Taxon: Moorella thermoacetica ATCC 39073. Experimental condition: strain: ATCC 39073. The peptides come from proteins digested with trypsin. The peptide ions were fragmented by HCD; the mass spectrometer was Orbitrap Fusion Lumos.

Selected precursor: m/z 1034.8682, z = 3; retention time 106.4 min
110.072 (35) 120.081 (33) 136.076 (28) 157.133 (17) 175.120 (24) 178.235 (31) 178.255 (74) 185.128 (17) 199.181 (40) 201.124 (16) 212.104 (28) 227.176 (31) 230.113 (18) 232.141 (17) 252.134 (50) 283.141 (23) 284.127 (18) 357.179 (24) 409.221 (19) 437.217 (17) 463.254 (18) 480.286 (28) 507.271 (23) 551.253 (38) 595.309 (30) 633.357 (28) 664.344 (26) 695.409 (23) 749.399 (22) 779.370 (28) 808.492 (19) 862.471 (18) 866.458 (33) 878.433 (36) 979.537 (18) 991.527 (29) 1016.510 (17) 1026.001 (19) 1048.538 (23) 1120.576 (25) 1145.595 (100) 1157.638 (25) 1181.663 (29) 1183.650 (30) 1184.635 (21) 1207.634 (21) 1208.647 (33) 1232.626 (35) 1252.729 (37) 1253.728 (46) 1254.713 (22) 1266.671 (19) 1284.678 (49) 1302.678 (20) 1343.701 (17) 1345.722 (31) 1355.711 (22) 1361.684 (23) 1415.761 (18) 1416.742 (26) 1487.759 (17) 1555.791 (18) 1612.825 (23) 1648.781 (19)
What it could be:
* AIAAGANTVMIGSLLAGTEESPGEIEIFQGR: 0.90
Chemical formula: C134H220N36O46S | Monoisotopic mass: 3101.5703 Da | Error: +4.0 ppm | Explained intensity: 26% | Backbone bonds with an ion: 12 of 30 | Protein: Inosine-5'-monophosphate dehydrogenase (guaB, Q2RJG7) | Precursor neutral mass: 3101.583 Da
Peak assignments:
110.072 (35)(n/a) 120.081 (33)(immonium F) 136.076 (28)(n/a) 157.133 (17)(a2) 175.120 (24)(y1) 178.235 (31)(n/a) 178.255 (74)(n/a) 185.128 (17)(b2) 199.181 (40)(n/a) 201.124 (16)(n/a) 212.104 (28)(internal AGT-H2O) 227.176 (31)(n/a) 230.113 (18)(internal AGT) 232.141 (17)(y2) 252.134 (50)(n/a) 283.141 (23)(n/a) 284.127 (18)(internal PGE) 357.179 (24)(n/a) 409.221 (19)(n/a) 437.217 (17)(n/a) 463.254 (18)(n/a) 480.286 (28)(n/a) 507.271 (23)(y4) 551.253 (38)(n/a) 595.309 (30)(n/a) 633.357 (28)(n/a) 664.344 (26)(n/a) 695.409 (23)(n/a) 749.399 (22)(y6) 779.370 (28)(n/a) 808.492 (19)(n/a) 862.471 (18)(y7) 866.458 (33)(n/a) 878.433 (36)(n/a) 979.537 (18)(n/a) 991.527 (29)(y8) 1016.510 (17)(n/a) 1026.001 (19)(n/a) 1048.538 (23)(y9) 1120.576 (25)(n/a) 1145.595 (100)(y10) 1157.638 (25)(n/a) 1181.663 (29)(n/a) 1183.650 (30)(n/a) 1184.635 (21)(n/a) 1207.634 (21)(n/a) 1208.647 (33)(n/a) 1232.626 (35)(y11) 1252.729 (37)(n/a) 1253.728 (46)(n/a) 1254.713 (22)(n/a) 1266.671 (19)(n/a) 1284.678 (49)(n/a) 1302.678 (20)(n/a) 1343.701 (17)(n/a) 1345.722 (31)(n/a) 1355.711 (22)(n/a) 1361.684 (23)(y12) 1415.761 (18)(n/a) 1416.742 (26)(n/a) 1487.759 (17)(n/a) 1555.791 (18)(n/a) 1612.825 (23)(n/a) 1648.781 (19)(y15)